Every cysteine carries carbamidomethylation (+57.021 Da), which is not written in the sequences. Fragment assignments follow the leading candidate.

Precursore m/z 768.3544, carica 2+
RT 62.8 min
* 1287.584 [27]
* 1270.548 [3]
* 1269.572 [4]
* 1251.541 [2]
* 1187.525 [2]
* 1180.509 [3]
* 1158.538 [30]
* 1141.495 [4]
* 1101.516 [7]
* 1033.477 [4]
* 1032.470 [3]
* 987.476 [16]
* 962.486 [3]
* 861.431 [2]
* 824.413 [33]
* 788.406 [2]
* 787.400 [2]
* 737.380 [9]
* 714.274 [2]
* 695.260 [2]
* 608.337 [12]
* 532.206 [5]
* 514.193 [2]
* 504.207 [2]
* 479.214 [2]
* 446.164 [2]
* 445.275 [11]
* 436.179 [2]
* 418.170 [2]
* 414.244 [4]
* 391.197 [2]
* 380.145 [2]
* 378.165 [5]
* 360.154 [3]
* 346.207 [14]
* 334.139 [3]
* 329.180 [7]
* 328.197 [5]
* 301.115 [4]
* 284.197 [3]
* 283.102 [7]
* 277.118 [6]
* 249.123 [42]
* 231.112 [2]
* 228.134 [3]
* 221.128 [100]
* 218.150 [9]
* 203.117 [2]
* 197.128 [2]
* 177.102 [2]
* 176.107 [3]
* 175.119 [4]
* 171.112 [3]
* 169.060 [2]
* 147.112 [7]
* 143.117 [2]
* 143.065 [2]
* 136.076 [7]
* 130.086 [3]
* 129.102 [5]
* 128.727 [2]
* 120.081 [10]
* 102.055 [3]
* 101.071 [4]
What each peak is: 101.071 [immonium Q], 102.055 [immonium E], 120.081 [immonium F], 129.102 [y1-H2O], 130.086 [y1-NH3], 136.076 [immonium Y], 147.112 [y1], 218.150 [y2], 221.128 [a2], 228.134 [internal VQ], 231.112 [b2-H2O], 249.123 [b2], 277.118 [internal FE], 283.102 [internal EGN-H2O], 301.115 [internal EGN], 328.197 [y3-H2O], 329.180 [y3-NH3], 334.139 [internal FEG], 346.207 [y3], 360.154 [b3-H2O], 378.165 [b3], 380.145 [internal YSE], 391.197 [internal YVQ], 445.275 [y4], 479.214 [internal SEYV], 532.206 [b5-NH3], 608.337 [y5], 695.260 [b6-NH3], 737.380 [y6], 824.413 [y7], 987.476 [y8], 1101.516 [y9], 1158.538 [y10], 1269.572 [y11-H2O], 1270.548 [y11-NH3], 1287.584 [y11]
ID: TFEGNYSEYVQAK
Posterior probability: 0.99
Modifications: none
Elemental formula: C69H98N16O24
Calculated mass: 1534.6940 Da
Precursor error: +0.2 ppm
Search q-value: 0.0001
Observed mass: 1534.694 Da

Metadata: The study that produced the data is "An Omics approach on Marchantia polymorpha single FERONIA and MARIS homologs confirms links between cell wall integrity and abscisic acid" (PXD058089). In terms of species, the sample is from Marchantia polymorpha. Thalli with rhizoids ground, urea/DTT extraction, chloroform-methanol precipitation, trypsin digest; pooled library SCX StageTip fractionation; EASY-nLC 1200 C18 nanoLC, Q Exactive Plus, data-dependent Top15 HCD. Recorded for this sample: run type: fraction series; material: thallus with rhizoids; pooled conditions: Tak-1, Tak-2, Mpfer-1, Mpmri-1; extract: strong cation exchange fractionation; fraction: SCX fraction 5. Protein digestion was performed with trypsin. Acquired on Q Exactive Plus with HCD.